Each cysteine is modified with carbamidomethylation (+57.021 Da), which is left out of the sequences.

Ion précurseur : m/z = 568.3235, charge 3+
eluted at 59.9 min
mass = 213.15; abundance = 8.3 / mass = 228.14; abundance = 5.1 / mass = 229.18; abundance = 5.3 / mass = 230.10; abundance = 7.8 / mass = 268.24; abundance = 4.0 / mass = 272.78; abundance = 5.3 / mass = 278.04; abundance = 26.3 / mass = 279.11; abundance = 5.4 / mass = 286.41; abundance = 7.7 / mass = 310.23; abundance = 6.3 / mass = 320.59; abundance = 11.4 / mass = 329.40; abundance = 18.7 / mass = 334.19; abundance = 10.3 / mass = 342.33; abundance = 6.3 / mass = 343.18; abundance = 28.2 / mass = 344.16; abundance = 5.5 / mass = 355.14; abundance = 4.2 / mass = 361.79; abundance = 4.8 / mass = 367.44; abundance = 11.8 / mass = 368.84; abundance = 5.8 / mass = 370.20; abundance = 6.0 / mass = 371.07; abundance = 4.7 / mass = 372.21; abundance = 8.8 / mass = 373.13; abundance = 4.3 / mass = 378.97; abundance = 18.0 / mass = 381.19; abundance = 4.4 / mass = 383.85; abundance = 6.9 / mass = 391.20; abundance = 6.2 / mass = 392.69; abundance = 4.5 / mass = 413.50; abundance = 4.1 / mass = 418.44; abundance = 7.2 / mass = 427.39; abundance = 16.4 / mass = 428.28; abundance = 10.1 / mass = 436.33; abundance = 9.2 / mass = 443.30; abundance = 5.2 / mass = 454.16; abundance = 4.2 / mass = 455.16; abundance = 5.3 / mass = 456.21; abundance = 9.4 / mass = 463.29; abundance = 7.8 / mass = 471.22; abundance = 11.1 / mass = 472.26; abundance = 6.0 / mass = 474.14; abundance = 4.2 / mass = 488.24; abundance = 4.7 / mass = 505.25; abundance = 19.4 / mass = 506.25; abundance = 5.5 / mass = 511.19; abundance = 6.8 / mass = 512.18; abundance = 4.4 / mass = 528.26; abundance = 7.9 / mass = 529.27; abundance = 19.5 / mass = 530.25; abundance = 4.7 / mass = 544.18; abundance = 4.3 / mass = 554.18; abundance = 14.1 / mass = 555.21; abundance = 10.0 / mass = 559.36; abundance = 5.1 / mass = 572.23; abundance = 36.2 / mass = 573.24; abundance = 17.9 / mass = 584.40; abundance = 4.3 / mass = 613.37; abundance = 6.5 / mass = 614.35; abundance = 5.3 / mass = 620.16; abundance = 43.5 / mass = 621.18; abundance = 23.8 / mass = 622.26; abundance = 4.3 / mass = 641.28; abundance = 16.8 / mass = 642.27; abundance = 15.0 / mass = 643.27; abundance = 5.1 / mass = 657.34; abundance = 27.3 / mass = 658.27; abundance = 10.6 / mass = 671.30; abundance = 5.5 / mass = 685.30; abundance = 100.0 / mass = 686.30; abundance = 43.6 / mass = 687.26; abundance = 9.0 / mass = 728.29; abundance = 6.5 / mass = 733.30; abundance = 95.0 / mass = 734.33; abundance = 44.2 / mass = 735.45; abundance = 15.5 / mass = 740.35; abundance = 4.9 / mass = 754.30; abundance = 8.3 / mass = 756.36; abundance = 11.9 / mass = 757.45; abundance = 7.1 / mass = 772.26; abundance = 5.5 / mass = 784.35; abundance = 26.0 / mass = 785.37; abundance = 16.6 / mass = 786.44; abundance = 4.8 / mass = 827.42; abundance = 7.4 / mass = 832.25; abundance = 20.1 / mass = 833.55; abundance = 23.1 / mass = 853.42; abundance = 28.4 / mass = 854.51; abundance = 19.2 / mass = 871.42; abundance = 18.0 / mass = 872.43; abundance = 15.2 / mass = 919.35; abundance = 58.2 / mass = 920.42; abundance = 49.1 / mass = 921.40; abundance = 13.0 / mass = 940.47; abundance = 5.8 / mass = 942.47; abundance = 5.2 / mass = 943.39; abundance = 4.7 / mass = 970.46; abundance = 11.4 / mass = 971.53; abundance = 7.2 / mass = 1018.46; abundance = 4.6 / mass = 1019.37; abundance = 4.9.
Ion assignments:
* 278.04 = y2
* 391.20 = y3
* 505.25 = y4
* 620.16 = y5
* 733.30 = y6
* 832.25 = y7
* 919.35 = y8
* 1018.46 = y9
* 372.21 = b3
* 471.22 = b4
* 572.23 = b5
* 685.30 = b6
* 343.18 = b6^2
* 784.35 = b7
* 392.69 = b7^2
* 871.42 = b8
* 436.33 = b8^2
* 970.46 = b9
* 454.16 = b4-NH3
* 554.18 = b5-H2O
* 853.42 = b8-H2O
* 427.39 = b8-H2O^2
* 506.25 = y4+i
* 573.24 = b5+i
* 686.30 = b6+i
* 734.33 = y6+i
* 785.37 = b7+i
* 854.51 = b8-H2O+i
* 971.53 = b9+i
Candidate sequences:
#1 TNRVTIVSVIDNLMK, 0.99
Calculated mass: 1701.9447 Da; Mass error: +2.3 ppm; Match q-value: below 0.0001; Observed mass: 1701.949 Da; Order not shown by the fragments: T1-R3, M14-K15

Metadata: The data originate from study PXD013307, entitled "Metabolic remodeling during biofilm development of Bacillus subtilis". Sample origin: Bacillus subtilis subsp. subtilis NCIB 3610 = ATCC 6051 = DSM 10. The sample: strain: NCIB 3610; material: pellicle biofilm cells; time: 32 h. Cleavage enzyme: trypsin. Ions fragmented via HCD. Low-resolution MS/MS; allow 0.5 m/z on fragment masses.